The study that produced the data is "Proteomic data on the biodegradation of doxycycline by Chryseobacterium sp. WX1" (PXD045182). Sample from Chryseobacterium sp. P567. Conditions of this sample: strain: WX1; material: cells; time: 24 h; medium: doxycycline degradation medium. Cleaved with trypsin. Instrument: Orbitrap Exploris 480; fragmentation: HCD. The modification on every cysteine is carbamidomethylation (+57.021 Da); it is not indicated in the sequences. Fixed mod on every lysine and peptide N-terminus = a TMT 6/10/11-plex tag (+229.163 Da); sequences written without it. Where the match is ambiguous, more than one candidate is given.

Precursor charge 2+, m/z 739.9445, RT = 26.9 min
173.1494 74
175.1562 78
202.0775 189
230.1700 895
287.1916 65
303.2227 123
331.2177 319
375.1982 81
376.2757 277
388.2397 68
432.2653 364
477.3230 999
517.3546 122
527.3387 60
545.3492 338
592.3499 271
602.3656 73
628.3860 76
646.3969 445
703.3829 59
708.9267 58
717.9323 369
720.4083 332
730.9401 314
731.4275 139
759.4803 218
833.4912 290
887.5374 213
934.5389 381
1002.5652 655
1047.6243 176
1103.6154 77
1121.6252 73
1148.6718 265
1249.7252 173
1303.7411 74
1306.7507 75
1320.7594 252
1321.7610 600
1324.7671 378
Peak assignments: y1 376.2757 | y2 477.3230 | y3 592.3499 | y4 720.4083 | y5 833.4912 | y6 934.5389 | y7 1047.6243 | y8 1148.6718 | b1 331.2177 | b2 432.2653 | b3 545.3492 | b4 646.3969 | b5 759.4803 | b6 887.5374 | b7 1002.5652 | b8 1103.6154 | y4-NH3 703.3829 | b3-H2O 527.3387 | b4-H2O 628.3860 | a1 303.2227 | a3 517.3546 | precursor-H2O++ 730.9401 | precursor-NH3++ 731.4275 | whole tag 230.1700
Proposed sequence: TTLTLQDTK
How sure: confident, 99%
Modified residues: only the fixed ones; Error: -0.9 ppm; Share of listed intensity explained: 73%; Protein match: SusC/RagA family TonB-linked outer membrane protein (AOB46_06790, A0A0N0IX52); Observed mass: 1477.874 Da; Peptide ends: one end was not made by the enzyme; Order not fixed by the main ion series: none